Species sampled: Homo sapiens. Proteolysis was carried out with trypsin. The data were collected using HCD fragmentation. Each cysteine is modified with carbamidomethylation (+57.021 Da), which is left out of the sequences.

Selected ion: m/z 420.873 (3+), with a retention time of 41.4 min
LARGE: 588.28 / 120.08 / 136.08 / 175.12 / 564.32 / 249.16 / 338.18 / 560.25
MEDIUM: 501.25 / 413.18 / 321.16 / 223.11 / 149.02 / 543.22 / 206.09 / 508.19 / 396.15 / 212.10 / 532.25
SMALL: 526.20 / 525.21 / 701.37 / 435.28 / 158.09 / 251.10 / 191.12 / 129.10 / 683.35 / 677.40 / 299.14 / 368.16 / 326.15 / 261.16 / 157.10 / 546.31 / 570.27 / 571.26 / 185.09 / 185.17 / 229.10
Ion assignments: 120.08 imm F, 136.08 imm Y, 157.10 a2, 158.09 y1-NH3, 175.12 y1, 185.09 b2, 212.10 int(PN), 223.11 int(SY-CO), 229.10 int(NN), 251.10 int(SY), 261.16 int(FL), 299.14 b3, 321.16 y2-NH3, 326.15 int(PNN), 338.18 y2, 396.15 b4-NH3, 413.18 b4, 501.25 y3, 532.25 a5, 543.22 b5-NH3, 560.25 b5, 570.27 y4-H2O, 571.26 y4-NH3, 588.28 y4, 683.35 y5-H2O, 701.37 y5
Candidate sequences: {"SPNNFLSYYR": "firm"}
Mods: none | Chemical formula: C58H81N15O17 | Explained intensity: 76% | Protein match: G1/S-specific cyclin-D1 (CCND1, P24385) | Position in protein: 219-228 | Neutral mass: 1259.597 Da